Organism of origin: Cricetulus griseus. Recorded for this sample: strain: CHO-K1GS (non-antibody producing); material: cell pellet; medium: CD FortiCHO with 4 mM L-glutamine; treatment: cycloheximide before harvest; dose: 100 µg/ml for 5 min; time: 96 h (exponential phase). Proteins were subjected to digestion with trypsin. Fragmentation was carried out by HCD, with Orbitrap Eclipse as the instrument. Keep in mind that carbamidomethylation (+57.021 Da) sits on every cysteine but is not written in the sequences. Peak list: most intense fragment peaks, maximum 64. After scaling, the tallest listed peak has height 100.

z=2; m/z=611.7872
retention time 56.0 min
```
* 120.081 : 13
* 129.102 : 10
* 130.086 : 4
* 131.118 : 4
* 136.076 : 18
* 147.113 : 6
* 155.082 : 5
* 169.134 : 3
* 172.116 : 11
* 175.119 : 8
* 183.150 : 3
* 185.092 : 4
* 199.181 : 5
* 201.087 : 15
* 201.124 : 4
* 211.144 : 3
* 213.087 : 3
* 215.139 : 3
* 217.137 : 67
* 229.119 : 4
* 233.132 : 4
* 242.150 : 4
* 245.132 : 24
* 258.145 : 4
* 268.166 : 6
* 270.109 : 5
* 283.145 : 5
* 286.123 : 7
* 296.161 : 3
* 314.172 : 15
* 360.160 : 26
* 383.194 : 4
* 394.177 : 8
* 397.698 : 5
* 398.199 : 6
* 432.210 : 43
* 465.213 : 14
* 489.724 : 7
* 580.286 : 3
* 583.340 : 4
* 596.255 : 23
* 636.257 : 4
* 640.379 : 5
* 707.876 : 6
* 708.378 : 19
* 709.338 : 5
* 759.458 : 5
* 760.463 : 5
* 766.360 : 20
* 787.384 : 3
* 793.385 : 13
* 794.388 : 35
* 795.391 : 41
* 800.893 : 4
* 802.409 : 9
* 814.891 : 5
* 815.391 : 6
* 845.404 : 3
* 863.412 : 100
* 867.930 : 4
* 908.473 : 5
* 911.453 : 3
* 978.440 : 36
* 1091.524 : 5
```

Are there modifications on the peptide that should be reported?
The answer is no.

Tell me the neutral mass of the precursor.
That works out to 1221.560 Da: (m/z − 1.00728) × 2.

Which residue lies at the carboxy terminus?
K, lysine.

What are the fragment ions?
147.113 = y1, 394.177 = y3, 465.213 = y4, 596.255 = y5, 709.338 = y6, 766.360 = y7, 863.412 = y8, 432.210 = y8(2+), 978.440 = y9, 489.724 = y9(2+), 1091.524 = y10, 245.132 = b2, 360.160 = b3, 129.102 = y1-H2O, 130.086 = y1-NH3, 845.404 = y8-H2O, 217.137 = a2, 155.082 = internal PG, 185.092 = internal DP-CO, 201.124 = internal LD-CO, 213.087 = internal DP, 229.119 = internal LD, 268.166 = internal PGL, 270.109 = internal DPG, 383.194 = internal LDPG

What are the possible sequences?
MLDPGLMACSK (0.99)

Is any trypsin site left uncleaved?
No.